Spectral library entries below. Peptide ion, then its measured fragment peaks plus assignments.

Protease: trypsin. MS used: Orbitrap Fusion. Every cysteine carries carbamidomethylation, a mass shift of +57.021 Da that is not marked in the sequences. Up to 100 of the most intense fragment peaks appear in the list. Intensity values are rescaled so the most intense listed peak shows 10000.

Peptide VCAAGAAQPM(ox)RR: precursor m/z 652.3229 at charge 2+
(158.092, 728) [y(1)-NH3]
(159.079, 1177)
(159.091, 9282)
(169.133, 1064)
(171.076, 826)
(171.113, 1663)
(171.148, 1051)
(173.129, 1090)
(175.119, 6187) [y(1)]
(182.081, 3525)
(185.128, 1300)
(185.165, 1626)
(187.143, 1248)
(199.109, 919)
(200.103, 874) [int(AAG)]
(201.123, 2014)
(204.081, 1035)
(211.143, 945)
(212.102, 887)
(214.118, 896)
(215.139, 1150)
(216.098, 1188)
(225.098, 1440)
(226.119, 1146)
(228.134, 1138)
(230.150, 939)
(232.074, 1043)
(240.133, 3511)
(246.128, 886)
(246.154, 975)
(251.149, 1365)
(253.117, 899)
(258.143, 956)
(299.138, 2133)
(311.170, 1637)
(331.143, 3127) [b(3)]
(360.134, 1454) [int(CAAG)]
(375.234, 2015)
(402.182, 1357) [b(4)]
(402.234, 2155)
(504.276, 1190)
(526.765, 1373)
(555.294, 1372)
(573.323, 1685)
(575.314, 1631) [y(4)]
(618.306, 1493)
(703.372, 1247) [y(5)]
(704.372, 1517)
(746.598, 1841)
(774.411, 9263) [y(6)]
(790.357, 8638)
(842.506, 10000)
(885.441, 1886) [y(8)-NH3]
(889.424, 3413)
(902.469, 5459) [y(8)]
(973.509, 6958) [y(9)]
(975.502, 1367)
(976.481, 1476)
(1134.559, 1553)
Certainty: 98%

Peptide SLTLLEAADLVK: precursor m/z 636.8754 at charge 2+
(173.128, 10000) [a(2)]
(187.144, 3525) [int(LT-CO)]
(197.128, 674) [int(LT-H2O)]
(201.123, 3547) [b(2)]
(215.139, 1937) [int(LT)]
(243.135, 903) [int(LE)]
(246.181, 742) [y(2)]
(284.160, 4915) [b(3)-H2O]
(302.171, 1238) [b(3)]
(359.264, 1100) [y(3)]
(397.241, 1162) [b(4)-H2O]
(500.232, 1990)
(616.368, 3428) [y(6)]
(745.411, 3918) [y(7)]
(746.568, 1157)
(858.493, 4421) [y(8)]
(971.567, 1037) [y(9)]
(1072.624, 1096) [y(10)]
Certainty: 99%

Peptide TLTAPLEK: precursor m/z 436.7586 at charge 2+
(70.066, 1827) [immonium P]
(72.081, 2288)
(74.060, 981) [a(1)]
(84.045, 427) [immonium E-H2O]
(84.081, 927) [immonium K-NH3]
(86.097, 5190) [immonium L/I]
(92.087, 583)
(101.071, 1501)
(102.055, 377) [immonium E]
(110.071, 456)
(115.087, 120)
(120.081, 616)
(129.102, 1437) [y(1)-H2O]
(130.086, 545) [y(1)-NH3]
(136.076, 1417)
(141.101, 168)
(142.123, 638)
(143.118, 738)
(145.097, 234)
(147.113, 990) [y(1)]
(149.893, 109)
(155.081, 146)
(157.133, 223)
(169.133, 230)
(171.113, 149)
(173.129, 157)
(175.119, 493)
(183.149, 534) [int(PL-CO)]
(187.144, 10000) [a(2)]
(197.128, 374) [b(2)-H2O]
(199.179, 154)
(200.137, 122)
(211.144, 632) [int(PL)]
(215.139, 1454) [b(2)]
(228.135, 125)
(240.134, 166)
(258.144, 432) [y(2)-H2O]
(270.144, 168) [int(TAP)]
(276.155, 782) [y(2)]
(299.138, 220)
(340.186, 809) [int(PLE)]
(389.236, 223) [y(3)]
(486.291, 2839) [y(4)]
(494.262, 138)
(557.329, 168) [y(5)]
(658.377, 1444) [y(6)]
(748.212, 172)
Certainty: 99%

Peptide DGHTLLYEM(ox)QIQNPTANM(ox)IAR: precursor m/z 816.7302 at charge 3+
(165.069, 917)
(171.112, 894)
(175.118, 4133) [y(1)]
(183.113, 736)
(186.086, 787) [int(AN)]
(197.128, 1069)
(200.139, 1268)
(201.124, 1870)
(202.082, 978)
(226.083, 1229)
(227.173, 825) [int(LL)]
(242.148, 1068) [int(QI)]
(246.154, 931) [y(2)]
(249.158, 832)
(260.197, 955)
(273.118, 1262)
(276.101, 1268) [int(M(ox)Q)]
(372.187, 1115)
(411.165, 1044) [b(4)]
(445.232, 1987) [y(8)++]
(506.232, 1124) [b(5)-H2O]
(524.247, 2028) [b(5)]
(547.249, 1154)
(620.319, 1490) [y(5)]
(637.326, 6826) [b(6)]
(691.354, 1593) [y(6)]
(800.390, 4282) [b(7)]
(808.404, 1722)
(825.455, 10000) [y(8)-CH4SO]
(873.454, 1437)
(889.461, 8594) [y(8)]
(929.438, 3706) [b(8)]
(939.496, 1698) [y(9)-CH4SO]
(966.437, 1373)
(988.463, 1410)
(1003.498, 5591) [y(9)]
(1050.547, 1553)
(1067.553, 3594) [y(10)-CH4SO]
(1131.560, 3352) [y(10)]
(1204.534, 3577) [b(10)]
(1263.646, 1837)
Certainty: 99%

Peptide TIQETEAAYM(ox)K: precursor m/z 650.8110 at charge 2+
(154.049, 583)
(155.081, 328)
(169.097, 411)
(169.133, 419)
(171.076, 717)
(171.112, 594)
(173.092, 413)
(175.072, 364)
(175.119, 1844)
(176.106, 399)
(185.165, 504)
(186.088, 364)
(187.144, 10000) [a(2)]
(200.103, 700)
(200.138, 410)
(201.124, 436)
(212.102, 425)
(213.086, 740)
(213.159, 536)
(215.139, 2036) [b(2)]
(216.098, 425)
(221.127, 416)
(226.118, 967)
(235.073, 538)
(241.083, 572)
(242.150, 540) [int(IQ)]
(244.094, 429)
(245.075, 543)
(246.094, 430)
(258.107, 479) [int(QE)]
(261.155, 578)
(294.149, 1632) [y(2)]
(301.187, 569)
(302.135, 485) [int(TEA)]
(343.199, 740) [b(3)]
(393.214, 612) [y(3)-CH4SO]
(453.163, 602)
(457.210, 1467) [y(3)]
(495.238, 510)
(502.739, 689)
(528.242, 1589) [y(4)]
(534.744, 959) [y(9)-H2O++]
(535.238, 576) [y(9)-NH3++]
(599.280, 842) [y(5)]
(618.324, 543)
(702.379, 917)
(765.379, 768) [y(7)-CH4SO]
(829.375, 885) [y(7)]
(957.471, 610)
(958.432, 742) [y(8)]
(1022.463, 797)
(1086.478, 2115) [y(9)]
Certainty: 99%

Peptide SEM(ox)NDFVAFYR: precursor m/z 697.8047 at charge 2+
(159.091, 2703)
(159.113, 1558)
(175.119, 6426) [y(1)]
(187.108, 1565)
(189.086, 2729) [a(2)]
(197.129, 1388)
(199.180, 1816)
(201.123, 1428)
(228.134, 1440)
(229.119, 1593)
(240.133, 1593)
(338.180, 3181) [y(2)]
(485.248, 2249) [y(3)]
(556.290, 10000) [y(4)]
(557.284, 2847)
(655.357, 2729) [y(5)]
(746.876, 2476)
(802.425, 3252) [y(6)]
(1031.491, 7114) [y(8)]
(1273.709, 3230)
Certainty: 99%